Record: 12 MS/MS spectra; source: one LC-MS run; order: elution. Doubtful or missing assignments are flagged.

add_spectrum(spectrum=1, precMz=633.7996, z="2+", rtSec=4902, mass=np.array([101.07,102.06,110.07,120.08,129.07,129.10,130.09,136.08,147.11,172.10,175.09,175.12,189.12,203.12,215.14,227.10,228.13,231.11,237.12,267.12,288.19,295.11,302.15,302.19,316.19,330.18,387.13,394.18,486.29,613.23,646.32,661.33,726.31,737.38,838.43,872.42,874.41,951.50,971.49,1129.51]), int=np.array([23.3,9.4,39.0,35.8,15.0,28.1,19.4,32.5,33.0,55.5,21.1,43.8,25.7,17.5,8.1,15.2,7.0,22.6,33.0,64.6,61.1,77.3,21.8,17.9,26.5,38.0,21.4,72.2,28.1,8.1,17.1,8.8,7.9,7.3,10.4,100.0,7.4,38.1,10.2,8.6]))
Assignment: M[Oxidation]FVPEC[Carbamidomethyl]PELK as its M+1 isotope (0.99)
Mods: oxidation on M1 and carbamidomethylation on C6
Molecular formula: C56H88N12O17S2
Calculated mass: 1264.5832 Da
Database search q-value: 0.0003
From protein: Glutathione S-transferase (LOC115490595, A0A674HGQ1)
Position in protein: 280-289
Neutral mass: 1265.585 Da (M+1 peak)
Fragment ions: 102.06 [E immonium], 120.08 [F immonium], 129.10 [y(1)-18], 130.09 [y(1)-17], 147.11 [y(1)], 227.10 [int. PE], 231.11 [b(2)-64], 267.12 [a(2)], 295.11 [b(2)], 330.18 [b(3)-64], 387.13 [int. PEC[Carbamidomethyl]], 394.18 [b(3)], 486.29 [y(4)], 613.23 [int. PEC[Carbamidomethyl]PE], 646.32 [y(5)], 726.31 [int. PEC[Carbamidomethyl]PEL], 872.42 [y(7)], 971.49 [y(8)]

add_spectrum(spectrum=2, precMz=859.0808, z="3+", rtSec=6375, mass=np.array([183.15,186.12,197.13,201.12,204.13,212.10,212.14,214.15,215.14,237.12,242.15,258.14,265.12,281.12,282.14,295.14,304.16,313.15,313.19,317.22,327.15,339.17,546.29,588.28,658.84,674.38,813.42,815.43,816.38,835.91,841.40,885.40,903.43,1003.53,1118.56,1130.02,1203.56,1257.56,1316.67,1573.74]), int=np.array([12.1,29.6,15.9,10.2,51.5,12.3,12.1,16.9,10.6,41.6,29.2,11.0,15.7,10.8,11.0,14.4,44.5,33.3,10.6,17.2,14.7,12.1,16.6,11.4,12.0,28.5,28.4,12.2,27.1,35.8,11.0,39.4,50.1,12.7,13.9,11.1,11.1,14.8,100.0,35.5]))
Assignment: IPSQFQDSPPC[Carbamidomethyl]PTDESIKIEER as its M+2 isotope (0.90)
Mods: carbamidomethylation on C11
Molecular formula: C110H173N29O40S
Calculated mass: 2572.2115 Da
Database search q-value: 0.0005
From protein: Heme-binding protein 1 (HEBP1, A0A674HK34)
Position in protein: 189-210
Neutral mass: 2574.221 Da (M+2 peak)
Fragment ions: 183.15 [a(2)], 201.12 [int. SI], 282.14 [int. SPP], 295.14 [int. PSQ-18], 304.16 [y(2)], 313.15 [int. PSQ], 546.29 [y(4)], 588.28 [int. PSQFQ], 658.84 [y(11)^2+], 674.38 [y(5)], 816.38 [b(7)], 835.91 [y(14)^2+], 885.40 [b(8)-18], 903.43 [b(8)], 1003.53 [y(8)], 1118.56 [y(9)], 1130.02 [y(19)-17^2+], 1257.56 [b(11)], 1316.67 [y(11)], 1573.74 [y(13)]

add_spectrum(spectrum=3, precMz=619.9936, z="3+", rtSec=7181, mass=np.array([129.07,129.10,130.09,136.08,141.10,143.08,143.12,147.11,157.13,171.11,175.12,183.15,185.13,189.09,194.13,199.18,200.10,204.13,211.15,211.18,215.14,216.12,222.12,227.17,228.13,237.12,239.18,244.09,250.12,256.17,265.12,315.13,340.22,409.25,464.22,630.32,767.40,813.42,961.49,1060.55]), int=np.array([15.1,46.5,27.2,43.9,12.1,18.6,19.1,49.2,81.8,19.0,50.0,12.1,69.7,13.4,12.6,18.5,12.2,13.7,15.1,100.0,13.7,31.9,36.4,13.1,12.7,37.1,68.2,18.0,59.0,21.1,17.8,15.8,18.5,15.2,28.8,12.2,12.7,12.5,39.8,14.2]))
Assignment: ALAAGDVGAAVGHYSAAISR as its M+1 isotope (0.90)
Mods: none
Molecular formula: C80H129N25O26
Calculated mass: 1855.9541 Da
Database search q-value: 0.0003
From protein: Stress-induced-phosphoprotein 1 (A0A674GMH4)
Position in protein: 51-70
Neutral mass: 1856.959 Da (M+1 peak)
Fragment ions: 136.08 [Y immonium], 157.13 [a(2)], 175.12 [y(1)], 185.13 [b(2)], 200.10 [int. AAG], 228.13 [int. VGA], 244.09 [int. AGD], 256.17 [b(3)], 315.13 [int. AAGD], 767.40 [y(7)], 961.49 [y(9)], 1060.55 [y(10)]

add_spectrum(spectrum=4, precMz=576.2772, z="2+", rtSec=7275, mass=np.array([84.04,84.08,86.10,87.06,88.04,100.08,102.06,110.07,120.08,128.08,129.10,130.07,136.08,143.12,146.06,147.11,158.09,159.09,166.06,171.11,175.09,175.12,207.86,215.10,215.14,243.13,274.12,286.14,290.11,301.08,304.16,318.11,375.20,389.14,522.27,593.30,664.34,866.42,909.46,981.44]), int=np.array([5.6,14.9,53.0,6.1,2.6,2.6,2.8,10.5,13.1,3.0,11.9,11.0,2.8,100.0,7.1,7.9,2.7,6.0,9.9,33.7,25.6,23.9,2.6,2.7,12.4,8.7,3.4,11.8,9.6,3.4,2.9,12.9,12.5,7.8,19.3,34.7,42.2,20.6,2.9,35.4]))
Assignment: AVDW[Oxidation]AAFAER (0.90)
Mods: oxidation on W4
Molecular formula: C52H74N14O16
Calculated mass: 1150.5407 Da
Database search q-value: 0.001
Neutral mass: 1150.540 Da
Fragment ions: 84.04 [E-18 immonium], 88.04 [D immonium], 102.06 [E immonium], 120.08 [F immonium], 143.12 [a(2)], 158.09 [y(1)-17], 159.09 [W immonium], 171.11 [b(2)], 175.12 [y(1)], 215.10 [int. VD], 274.12 [int. W[Oxidation]A], 286.14 [b(3)], 290.11 [int. DW[Oxidation]-28], 304.16 [y(2)], 318.11 [int. DW[Oxidation]], 375.20 [y(3)], 389.14 [int. DW[Oxidation]A], 522.27 [y(4)], 593.30 [y(5)], 664.34 [y(6)], 866.42 [y(7)], 981.44 [y(8)]

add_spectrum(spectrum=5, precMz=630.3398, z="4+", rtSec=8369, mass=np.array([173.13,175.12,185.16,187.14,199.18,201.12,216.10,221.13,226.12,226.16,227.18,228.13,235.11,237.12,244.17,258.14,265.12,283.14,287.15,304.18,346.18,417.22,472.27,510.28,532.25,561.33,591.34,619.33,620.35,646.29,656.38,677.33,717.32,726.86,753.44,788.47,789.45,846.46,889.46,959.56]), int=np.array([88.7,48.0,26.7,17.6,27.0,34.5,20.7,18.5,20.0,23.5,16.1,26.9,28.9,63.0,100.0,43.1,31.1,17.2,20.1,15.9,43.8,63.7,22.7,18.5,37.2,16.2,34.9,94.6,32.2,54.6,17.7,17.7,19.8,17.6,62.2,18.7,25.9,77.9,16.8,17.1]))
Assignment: FRPAFLGGIM[Oxidation]QQTGNKPPAMLPK as its M+3 isotope (0.80)
Neutral mass: 2517.330 Da (M+3 peak)
Fragment ions: 226.16 [y(2)-18], 228.13 [int. LGG], 244.17 [y(2)], 287.15 [b(2)-17], 304.18 [b(2)], 472.27 [b(4)], 510.28 [int. PPAML], 591.34 [a(5)], 619.33 [b(5)], 656.38 [y(6)], 753.44 [y(7)], 789.45 [b(7)], 846.46 [b(8)], 959.56 [b(9)]

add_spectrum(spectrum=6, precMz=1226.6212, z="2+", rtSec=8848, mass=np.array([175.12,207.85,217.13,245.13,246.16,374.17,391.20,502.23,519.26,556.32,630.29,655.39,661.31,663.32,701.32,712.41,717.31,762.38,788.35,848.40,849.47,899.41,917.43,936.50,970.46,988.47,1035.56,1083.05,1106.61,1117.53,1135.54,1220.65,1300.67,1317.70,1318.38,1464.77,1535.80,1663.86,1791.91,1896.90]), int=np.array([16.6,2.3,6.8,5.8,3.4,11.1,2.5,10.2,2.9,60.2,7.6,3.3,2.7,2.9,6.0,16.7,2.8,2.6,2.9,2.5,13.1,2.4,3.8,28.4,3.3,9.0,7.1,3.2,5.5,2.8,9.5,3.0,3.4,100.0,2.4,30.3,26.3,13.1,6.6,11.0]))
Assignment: SLSPFEQQAFPNAVSHGVPNVAR (0.99)
Mods: none
Molecular formula: C109H166N32O33
Calculated mass: 2451.2295 Da
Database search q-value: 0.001
From protein: Cytochrome b-c1 complex subunit 8 (LOC100231893, H0YPJ5)
Position in protein: 18-40
Neutral mass: 2451.228 Da
Fragment ions: 175.12 [y(1)], 217.13 [int. PF-28], 245.13 [int. PF], 246.16 [y(2)], 374.17 [int. PFE], 502.23 [int. PFEQ], 556.32 [y(5)], 630.29 [int. PFEQQ], 655.39 [y(6)], 661.31 [b(6)], 701.32 [int. PFEQQA], 712.41 [y(7)], 849.47 [y(8)], 899.41 [b(17)^2+], 917.43 [b(8)], 936.50 [y(9)], 970.46 [b(9)-18], 988.47 [b(9)], 1035.56 [y(10)], 1083.05 [y(20)^2+], 1106.61 [y(11)], 1117.53 [b(10)-18], 1135.54 [b(10)], 1220.65 [y(12)], 1300.67 [y(13)-17], 1317.70 [y(13)], 1464.77 [y(14)], 1535.80 [y(15)], 1663.86 [y(16)], 1791.91 [y(17)], 1896.90 [b(18)]

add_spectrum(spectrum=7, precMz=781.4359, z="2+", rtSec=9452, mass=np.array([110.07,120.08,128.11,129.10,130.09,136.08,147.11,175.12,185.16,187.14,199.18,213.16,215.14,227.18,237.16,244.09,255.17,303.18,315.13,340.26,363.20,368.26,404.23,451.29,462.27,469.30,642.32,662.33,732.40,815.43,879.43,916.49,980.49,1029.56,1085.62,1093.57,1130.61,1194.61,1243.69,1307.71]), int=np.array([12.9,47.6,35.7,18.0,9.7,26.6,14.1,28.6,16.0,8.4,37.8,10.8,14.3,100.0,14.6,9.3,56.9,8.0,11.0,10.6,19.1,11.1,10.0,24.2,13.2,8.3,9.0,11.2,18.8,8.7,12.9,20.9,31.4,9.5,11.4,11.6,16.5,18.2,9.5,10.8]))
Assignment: [Acetyl]-LVLTLTM[Oxidation]GNVVSTR (0.75)
Neutral mass: 1560.857 Da
Fragment ions: 128.11 [a(1)], 175.12 [y(1)], 185.16 [int. VL-28], 187.14 [int. LT-28], 213.16 [int. VL], 215.14 [int. LT], 227.18 [a(2)], 237.16 [b(2)-18], 255.17 [b(2)], 340.26 [a(3)], 363.20 [y(3)], 368.26 [b(3)], 451.29 [b(4)-18], 462.27 [y(4)], 469.30 [b(4)], 732.40 [y(7)], 815.43 [y(8)-64], 879.43 [y(8)], 916.49 [y(9)-64], 980.49 [y(9)], 1029.56 [y(10)-64], 1093.57 [y(10)], 1194.61 [y(11)], 1307.71 [y(12)]

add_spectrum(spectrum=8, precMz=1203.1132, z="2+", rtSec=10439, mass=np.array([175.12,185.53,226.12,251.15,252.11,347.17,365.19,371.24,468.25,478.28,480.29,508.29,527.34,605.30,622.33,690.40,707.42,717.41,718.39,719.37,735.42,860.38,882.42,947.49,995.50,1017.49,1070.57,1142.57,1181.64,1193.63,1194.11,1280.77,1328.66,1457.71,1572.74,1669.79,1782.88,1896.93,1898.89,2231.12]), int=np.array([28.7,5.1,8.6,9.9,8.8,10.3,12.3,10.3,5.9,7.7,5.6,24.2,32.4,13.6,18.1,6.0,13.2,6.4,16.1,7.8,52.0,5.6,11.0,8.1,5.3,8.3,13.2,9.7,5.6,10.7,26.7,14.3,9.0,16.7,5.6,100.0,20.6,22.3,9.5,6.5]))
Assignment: KELHNLPDESVFIYC[Carbamidomethyl]LVGDR as its M+1 isotope (0.90)
Mods: carbamidomethylation on C15
Molecular formula: C107H166N28O33S
Calculated mass: 2403.1893 Da
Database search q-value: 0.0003
From protein: Thioredoxin domain-containing protein 17 (B5G017)
Position in protein: 54-73
Neutral mass: 2404.212 Da (M+1 peak)
Fragment ions: 175.12 [y(1)], 251.15 [int. LH], 252.11 [int. HN], 347.17 [y(3)], 365.19 [int. LHN], 478.28 [int. LHNL], 480.29 [a(4)], 508.29 [b(4)], 605.30 [b(5)-17], 622.33 [b(5)], 707.42 [a(6)], 717.41 [b(6)-18], 718.39 [b(6)-17], 735.42 [b(6)], 882.42 [y(7)], 947.49 [b(8)], 995.50 [y(8)], 1017.49 [y(17)^2+], 1142.57 [y(9)], 1328.66 [y(11)], 1457.71 [y(12)], 1572.74 [y(13)], 1669.79 [y(14)], 1782.88 [y(15)], 1896.93 [y(16)]

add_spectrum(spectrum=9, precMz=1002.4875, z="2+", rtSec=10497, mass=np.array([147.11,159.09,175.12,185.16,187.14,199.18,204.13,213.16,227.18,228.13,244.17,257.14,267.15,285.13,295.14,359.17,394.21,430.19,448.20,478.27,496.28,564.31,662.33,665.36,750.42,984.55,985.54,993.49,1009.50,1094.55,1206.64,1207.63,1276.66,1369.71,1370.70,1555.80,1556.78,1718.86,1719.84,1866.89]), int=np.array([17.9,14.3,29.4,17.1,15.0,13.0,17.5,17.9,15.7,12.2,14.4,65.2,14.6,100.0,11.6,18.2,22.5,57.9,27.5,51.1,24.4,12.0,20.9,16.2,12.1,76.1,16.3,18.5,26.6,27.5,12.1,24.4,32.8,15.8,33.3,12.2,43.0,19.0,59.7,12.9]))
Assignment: HFYWYLTNEGIQ[Deamidated]YLR (0.90)
Mods: deamidation on Q12
Molecular formula: C97H130N22O25
Calculated mass: 2002.9577 Da
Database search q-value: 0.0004
From protein: Ribosomal protein S10 (LOC100223058, H0YU72)
Position in protein: 181-195
Neutral mass: 2002.960 Da
Fragment ions: 159.09 [W immonium], 175.12 [y(1)], 257.14 [a(2)], 285.13 [b(2)], 430.19 [b(3)-18], 448.20 [b(3)], 750.42 [y(6)], 993.49 [y(8)], 1094.55 [y(9)], 1207.63 [y(10)], 1370.70 [y(11)], 1556.78 [y(12)], 1719.84 [y(13)], 1866.89 [y(14)]

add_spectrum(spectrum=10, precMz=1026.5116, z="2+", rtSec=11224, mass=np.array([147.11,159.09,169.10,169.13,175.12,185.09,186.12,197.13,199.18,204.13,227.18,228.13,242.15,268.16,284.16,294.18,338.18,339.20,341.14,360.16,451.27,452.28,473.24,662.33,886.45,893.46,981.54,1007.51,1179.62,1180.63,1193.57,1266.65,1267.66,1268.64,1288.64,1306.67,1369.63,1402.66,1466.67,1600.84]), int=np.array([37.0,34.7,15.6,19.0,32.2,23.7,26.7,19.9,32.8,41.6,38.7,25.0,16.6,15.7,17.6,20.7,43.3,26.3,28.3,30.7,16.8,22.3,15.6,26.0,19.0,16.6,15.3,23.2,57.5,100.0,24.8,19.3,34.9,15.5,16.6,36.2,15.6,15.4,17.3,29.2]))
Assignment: SPVTGN[Deamidated]DLSPPVSFNLMFK as its M+1 isotope (0.80)
Neutral mass: 2051.009 Da (M+1 peak)
Fragment ions: 147.11 [y(1)], 185.09 [b(2)], 284.16 [b(3)], 294.18 [y(2)], 886.45 [y(7)], 1179.62 [y(10)], 1180.63 [y(10) M+1], 1266.65 [y(11)], 1267.66 [y(11) M+1]

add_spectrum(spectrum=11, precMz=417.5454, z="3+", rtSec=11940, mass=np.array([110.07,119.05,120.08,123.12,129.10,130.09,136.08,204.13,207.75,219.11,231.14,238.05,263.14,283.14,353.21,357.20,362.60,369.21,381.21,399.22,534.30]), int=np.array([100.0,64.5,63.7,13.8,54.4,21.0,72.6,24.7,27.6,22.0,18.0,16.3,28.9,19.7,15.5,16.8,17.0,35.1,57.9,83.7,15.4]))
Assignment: KIM[Oxidation]ERDDAAGK as its M+1 isotope (0.60)
Neutral mass: 1249.614 Da (M+1 peak)
Fragment ions: 129.10 [y(1)-18], 130.09 [y(1)-17], 204.13 [y(2)]

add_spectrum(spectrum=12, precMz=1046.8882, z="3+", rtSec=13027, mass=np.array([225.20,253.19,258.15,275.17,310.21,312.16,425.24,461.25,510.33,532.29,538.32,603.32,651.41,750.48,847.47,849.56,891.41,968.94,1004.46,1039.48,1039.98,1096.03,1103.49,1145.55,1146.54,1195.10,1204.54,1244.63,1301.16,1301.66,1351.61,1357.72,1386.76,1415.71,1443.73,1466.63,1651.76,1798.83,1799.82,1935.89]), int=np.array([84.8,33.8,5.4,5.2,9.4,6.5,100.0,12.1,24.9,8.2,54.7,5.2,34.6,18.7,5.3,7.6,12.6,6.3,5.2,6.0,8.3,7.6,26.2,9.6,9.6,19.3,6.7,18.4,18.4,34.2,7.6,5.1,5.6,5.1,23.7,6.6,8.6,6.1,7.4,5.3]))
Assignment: [Delta:H(2)C(2)]-LLGDILVVVLAAHFGKDFTPDC[Carbamidomethyl]QAAWQK (0.90)
Mods: an acetaldehyde adduct on the N-terminus and carbamidomethylation on C22
Calculated mass: 3137.6372 Da
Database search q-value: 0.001
Neutral mass: 3137.643 Da
Fragment ions: 225.20 [a(2)], 253.19 [b(2)], 258.15 [y(2)-17], 275.17 [y(2)], 310.21 [b(3)], 425.24 [b(4)], 461.25 [y(3)], 510.33 [a(5)], 532.29 [y(4)], 538.32 [b(5)], 603.32 [y(5)], 651.41 [b(6)], 750.48 [b(7)], 849.56 [b(8)], 891.41 [y(7)], 1039.48 [y(18)^2+], 1039.98 [y(18)^2+ M+1], 1096.03 [y(19)^2+], 1103.49 [y(9)], 1145.55 [y(20)^2+], 1195.10 [y(21)^2+], 1204.54 [y(10)], 1244.63 [y(22)^2+], 1301.16 [y(23)^2+], 1301.66 [y(23)^2+ M+1], 1351.61 [y(11)], 1357.72 [y(24)^2+], 1443.73 [y(26)^2+], 1466.63 [y(12)], 1651.76 [y(14)], 1798.83 [y(15)], 1935.89 [y(16)]

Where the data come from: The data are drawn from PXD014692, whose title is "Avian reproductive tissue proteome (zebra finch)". Organism: Taeniopygia guttata. Experimental condition: run type: fraction series; extract: RIPA buffer protein extract, SDS-PAGE in-gel tryptic digest. Protein cleavage by trypsin. Precursors were fragmented using HCD; instrument: Q Exactive.